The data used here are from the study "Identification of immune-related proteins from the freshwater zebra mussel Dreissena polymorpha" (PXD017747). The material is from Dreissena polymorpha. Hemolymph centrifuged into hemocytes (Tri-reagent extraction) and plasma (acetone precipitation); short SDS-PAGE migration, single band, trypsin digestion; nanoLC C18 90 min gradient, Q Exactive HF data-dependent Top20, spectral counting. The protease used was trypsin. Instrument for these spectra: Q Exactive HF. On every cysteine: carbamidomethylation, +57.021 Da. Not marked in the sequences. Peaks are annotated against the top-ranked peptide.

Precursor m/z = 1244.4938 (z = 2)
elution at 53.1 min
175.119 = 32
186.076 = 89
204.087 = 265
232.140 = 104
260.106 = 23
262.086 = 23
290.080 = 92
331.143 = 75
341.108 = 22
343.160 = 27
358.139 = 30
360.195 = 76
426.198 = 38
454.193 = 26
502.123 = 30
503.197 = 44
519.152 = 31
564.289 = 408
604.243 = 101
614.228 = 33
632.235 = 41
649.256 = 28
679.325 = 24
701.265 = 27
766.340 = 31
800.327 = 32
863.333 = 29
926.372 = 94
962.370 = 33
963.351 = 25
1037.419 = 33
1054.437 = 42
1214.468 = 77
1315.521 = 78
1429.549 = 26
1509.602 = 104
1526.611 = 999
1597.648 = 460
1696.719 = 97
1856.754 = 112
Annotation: 175.119 (y1), 232.140 (y2), 260.106 (int(CV)), 262.086 (a2), 290.080 (b2), 331.143 (int(GLC)), 343.160 (int(N(deam)GGL)), 360.195 (y3), 502.123 (b5-NH3), 519.152 (b5), 564.289 (y5), 604.243 (a6), 614.228 (b6-H2O), 632.235 (b6), 649.256 (y11-H2O++), 926.372 (y8), 962.370 (b9), 1037.419 (y9-NH3), 1054.437 (y9), 1214.468 (y10), 1315.521 (y11), 1429.549 (y12), 1526.611 (y13), 1597.648 (y14), 1696.719 (y15), 1856.754 (y16)
Proposed peptides:
1. CEN(deam)GGLCVAPNTCQCSDGFQGR, probability 0.95
Modified residues: deamidation on N3
Chemical formula: C96H150N32O38S4
Monoisotopic mass: 2486.9672 Da
Precursor error: +2.4 ppm
Cleavages seen: 15 of 21
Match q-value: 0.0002
Measured neutral mass: 2486.973 Da